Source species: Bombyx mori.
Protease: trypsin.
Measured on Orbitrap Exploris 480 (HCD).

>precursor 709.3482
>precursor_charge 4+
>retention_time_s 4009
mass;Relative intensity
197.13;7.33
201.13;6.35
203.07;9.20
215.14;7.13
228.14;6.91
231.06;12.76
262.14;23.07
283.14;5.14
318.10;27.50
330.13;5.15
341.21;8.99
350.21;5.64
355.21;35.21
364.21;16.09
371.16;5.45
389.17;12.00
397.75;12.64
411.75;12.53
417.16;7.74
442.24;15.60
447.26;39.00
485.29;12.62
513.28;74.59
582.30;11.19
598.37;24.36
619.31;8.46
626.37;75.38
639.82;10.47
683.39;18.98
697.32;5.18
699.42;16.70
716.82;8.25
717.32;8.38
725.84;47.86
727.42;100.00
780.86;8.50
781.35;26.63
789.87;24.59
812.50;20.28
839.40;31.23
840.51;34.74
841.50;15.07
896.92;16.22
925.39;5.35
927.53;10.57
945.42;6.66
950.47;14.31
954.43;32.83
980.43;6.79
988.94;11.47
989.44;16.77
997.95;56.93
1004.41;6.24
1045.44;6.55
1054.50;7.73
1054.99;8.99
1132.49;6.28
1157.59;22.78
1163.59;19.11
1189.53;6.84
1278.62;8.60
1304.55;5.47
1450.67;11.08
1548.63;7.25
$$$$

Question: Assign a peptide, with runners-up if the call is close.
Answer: RDGLALTLSN(deam)DVQGDDGRPAYGDGKDK, secure, 99%

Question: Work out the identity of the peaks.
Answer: 197.13 [LT-H2O internal] | 201.13 [LS internal] | 203.07 [SN(deam) internal] | 215.14 [LT internal] | 228.14 [VQ internal] | 231.06 [N(deam)D internal] | 262.14 [y2+] | 318.10 [SN(deam)D internal] | 330.13 [N(deam)DV internal] | 355.21 [b7-H2O++] | 364.21 [b7++] | 411.75 [b8-H2O++] | 417.16 [SN(deam)DV internal] | 442.24 [b4+] | 447.26 [y4+] | 485.29 [a5+] | 513.28 [b5+] | 582.30 [y11++] | 598.37 [a6+] | 619.31 [y6+] | 626.37 [b6+] | 639.82 [y12++] | 697.32 [y13++] | 699.42 [a7+] | 717.32 [y14-NH3++] | 725.84 [y14++] | 727.42 [b7+] | 780.86 [y15-H2O++] | 781.35 [y15-NH3++] | 789.87 [y15++] | 839.40 [y16++] | 896.92 [y17++] | 927.53 [b9+] | 945.42 [y18-H2O++] | 950.47 [y9+] | 954.43 [y18++] | 988.94 [y19-H2O++] | 989.44 [y19-NH3++] | 997.95 [y19++] | 1157.59 [b11+] | 1163.59 [y11+] | 1278.62 [y12+] | 1450.67 [y14+]